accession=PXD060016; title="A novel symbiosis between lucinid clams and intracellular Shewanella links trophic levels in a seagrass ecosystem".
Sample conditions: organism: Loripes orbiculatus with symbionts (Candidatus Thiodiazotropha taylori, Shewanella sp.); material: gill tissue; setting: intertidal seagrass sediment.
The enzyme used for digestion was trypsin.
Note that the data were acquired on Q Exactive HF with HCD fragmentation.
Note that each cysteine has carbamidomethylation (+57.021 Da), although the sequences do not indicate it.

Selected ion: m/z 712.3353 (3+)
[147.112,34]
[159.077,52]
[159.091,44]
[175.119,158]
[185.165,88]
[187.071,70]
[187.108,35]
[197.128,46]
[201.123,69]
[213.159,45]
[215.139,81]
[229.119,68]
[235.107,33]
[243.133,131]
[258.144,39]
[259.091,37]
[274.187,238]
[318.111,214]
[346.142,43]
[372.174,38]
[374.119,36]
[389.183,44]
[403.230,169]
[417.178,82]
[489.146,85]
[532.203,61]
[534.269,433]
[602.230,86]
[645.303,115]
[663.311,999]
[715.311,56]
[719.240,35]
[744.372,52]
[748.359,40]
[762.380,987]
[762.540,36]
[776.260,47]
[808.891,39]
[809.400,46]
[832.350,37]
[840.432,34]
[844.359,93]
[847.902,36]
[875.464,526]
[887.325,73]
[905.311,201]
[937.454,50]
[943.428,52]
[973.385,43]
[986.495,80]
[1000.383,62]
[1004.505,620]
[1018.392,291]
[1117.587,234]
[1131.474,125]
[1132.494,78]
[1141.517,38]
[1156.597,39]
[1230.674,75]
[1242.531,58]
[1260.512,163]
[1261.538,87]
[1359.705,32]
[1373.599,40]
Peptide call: ADMVDDEELLELVEMEVR, 99%
Calculated monoisotopic mass: 2133.9810 Da
Intensity explained: 84%
Bonds covered: 15 of 17
Observed mass: 2133.984 Da
Peak assignments: 175.119 -> y1, 274.187 -> y2, 403.230 -> y3, 534.269 -> y4, 663.311 -> y5, 762.380 -> y6, 875.464 -> y7, 1004.505 -> y8, 1117.587 -> y9, 1230.674 -> y10, 1359.705 -> y11, 187.071 -> b2, 318.111 -> b3, 417.178 -> b4, 532.203 -> b5, 905.311 -> b8, 1018.392 -> b9, 1131.474 -> b10, 1260.512 -> b11, 1373.599 -> b12, 645.303 -> y5-H2O, 744.372 -> y6-H2O, 986.495 -> y8-H2O, 1000.383 -> b9-H2O, 1242.531 -> b11-H2O, 159.077 -> a2, 389.183 -> a4, 185.165 -> LV-CO internal, 201.123 -> VE-CO internal, 213.159 -> LV internal, 215.139 -> EL-CO internal, 229.119 -> VE internal, 243.133 -> EL internal, 259.091 -> EE internal, 346.142 -> DMV internal, 372.174 -> EEL internal, 374.119 -> DEE internal, 489.146 -> DDEE internal